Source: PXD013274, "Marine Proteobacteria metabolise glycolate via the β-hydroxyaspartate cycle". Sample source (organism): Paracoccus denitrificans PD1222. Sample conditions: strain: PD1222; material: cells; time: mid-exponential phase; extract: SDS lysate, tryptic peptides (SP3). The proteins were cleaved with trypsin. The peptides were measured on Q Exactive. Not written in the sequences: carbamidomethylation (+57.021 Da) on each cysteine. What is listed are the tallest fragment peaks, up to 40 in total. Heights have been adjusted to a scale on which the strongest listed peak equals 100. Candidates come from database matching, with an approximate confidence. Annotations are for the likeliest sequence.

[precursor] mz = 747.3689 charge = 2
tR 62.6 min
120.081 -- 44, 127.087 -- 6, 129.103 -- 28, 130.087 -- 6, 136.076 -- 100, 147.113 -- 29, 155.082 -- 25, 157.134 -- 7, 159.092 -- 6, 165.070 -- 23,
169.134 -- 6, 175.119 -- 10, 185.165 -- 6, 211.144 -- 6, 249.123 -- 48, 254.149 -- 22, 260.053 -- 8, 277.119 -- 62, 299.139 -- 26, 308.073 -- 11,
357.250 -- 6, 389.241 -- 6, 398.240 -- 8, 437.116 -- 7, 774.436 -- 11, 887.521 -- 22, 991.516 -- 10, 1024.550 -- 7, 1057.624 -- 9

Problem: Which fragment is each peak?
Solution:
147.113 → y1+ +K
389.241 → y3+ +IE
774.436 → y7+
887.521 → y8+ +L
1057.624 → y10+ +GL
308.073 → b2+ +M(ox)C
437.116 → b3+ +E
129.103 → y1-H2O+
130.087 → y1-NH3+

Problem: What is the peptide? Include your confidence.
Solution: M(ox)CEGLLANTVIEK, probability 99%

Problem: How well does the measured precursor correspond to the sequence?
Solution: The calculated m/z equals 747.3706; accordingly, the error equals -2.2 ppm.